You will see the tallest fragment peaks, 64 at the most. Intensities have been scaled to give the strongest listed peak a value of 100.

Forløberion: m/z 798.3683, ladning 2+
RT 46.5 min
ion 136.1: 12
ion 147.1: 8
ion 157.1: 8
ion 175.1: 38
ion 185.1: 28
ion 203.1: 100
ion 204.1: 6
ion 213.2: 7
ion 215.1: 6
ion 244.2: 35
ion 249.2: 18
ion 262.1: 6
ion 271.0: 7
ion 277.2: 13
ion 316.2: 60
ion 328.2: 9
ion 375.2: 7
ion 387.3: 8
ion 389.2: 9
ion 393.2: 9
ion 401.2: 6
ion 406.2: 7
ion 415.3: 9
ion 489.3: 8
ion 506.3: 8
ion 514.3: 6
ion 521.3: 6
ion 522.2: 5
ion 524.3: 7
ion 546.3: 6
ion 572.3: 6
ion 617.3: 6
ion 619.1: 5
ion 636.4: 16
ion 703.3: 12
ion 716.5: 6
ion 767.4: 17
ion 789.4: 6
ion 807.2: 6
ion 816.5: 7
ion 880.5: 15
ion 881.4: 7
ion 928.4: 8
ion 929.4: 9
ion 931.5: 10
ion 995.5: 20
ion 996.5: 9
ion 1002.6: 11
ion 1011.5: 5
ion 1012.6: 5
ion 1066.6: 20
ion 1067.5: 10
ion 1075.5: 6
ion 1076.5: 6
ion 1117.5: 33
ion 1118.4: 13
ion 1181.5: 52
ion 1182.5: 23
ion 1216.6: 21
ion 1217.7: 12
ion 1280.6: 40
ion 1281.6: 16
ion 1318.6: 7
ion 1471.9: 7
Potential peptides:
1. MAIVDADLMM[+15.9949]NMPK 90%
Theoretical neutral mass: 1594.7227 Da
Explained intensity: 61%
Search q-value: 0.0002
Source protein: Aldehyde-alcohol dehydrogenase (Ccel_3198, B8I0G2)
Position in protein: 635-648
Species: Ruminiclostridium cellulolyticum
Order not fixed by the main ion series: M1-A2
Annotation:
m/z 147.1: y1
m/z 175.1: a2
m/z 185.1: b2-H2O
m/z 203.1: b2
m/z 244.2: y2
m/z 316.2: b3
m/z 375.2: y3
m/z 387.3: a4
m/z 415.3: b4
m/z 489.3: y4
m/z 636.4: y5
m/z 716.5: b7
m/z 767.4: y6
m/z 789.4: prec-H2O²⁺
m/z 880.5: y7
m/z 881.4: y7 isotope
m/z 995.5: y8
m/z 996.5: y8 isotope
m/z 1066.6: y9
m/z 1067.5: y9 isotope
m/z 1181.5: y10
m/z 1182.5: y10 isotope
m/z 1280.6: y11
m/z 1281.6: y11 isotope

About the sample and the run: The protease here was trypsin. Acquisition: HCD on LTQ Orbitrap Elite. The fragment scans are low resolution (about ±0.5 m/z).